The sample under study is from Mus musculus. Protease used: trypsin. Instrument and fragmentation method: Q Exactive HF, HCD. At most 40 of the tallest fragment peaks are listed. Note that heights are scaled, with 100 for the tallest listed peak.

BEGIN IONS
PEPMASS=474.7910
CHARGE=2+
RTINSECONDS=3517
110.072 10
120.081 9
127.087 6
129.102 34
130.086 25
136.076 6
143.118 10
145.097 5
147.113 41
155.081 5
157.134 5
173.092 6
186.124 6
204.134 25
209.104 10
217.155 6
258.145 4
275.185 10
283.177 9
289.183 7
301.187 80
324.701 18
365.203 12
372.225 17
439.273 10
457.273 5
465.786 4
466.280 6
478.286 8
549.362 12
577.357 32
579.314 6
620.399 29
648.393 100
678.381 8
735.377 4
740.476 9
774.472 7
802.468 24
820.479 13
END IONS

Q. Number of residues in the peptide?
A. Residues: 9.

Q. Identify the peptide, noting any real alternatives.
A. AHRIVAPGK (99%)

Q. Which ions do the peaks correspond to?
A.
147.113	y1
204.134	y2
301.187	y3
372.225	y4
740.476	y7
439.273	y8++
209.104	b2
365.203	b3
478.286	b4
577.357	b5
289.183	b5++
648.393	b6
324.701	b6++
802.468	b8
129.102	y1-H2O
130.086	y1-NH3
186.124	y2-H2O
283.177	y3-H2O
549.362	a5
620.399	a6
774.472	a8
465.786	prec-H2O++
466.280	prec-NH3++
127.087	internal PG-CO
155.081	internal PG
110.072	imm H

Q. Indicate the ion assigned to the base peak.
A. The peak at m/z 648.393 is b6: the first 6 residues (AHRIVA), charge 1+.

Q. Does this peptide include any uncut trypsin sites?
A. Uncut after R3; total 1.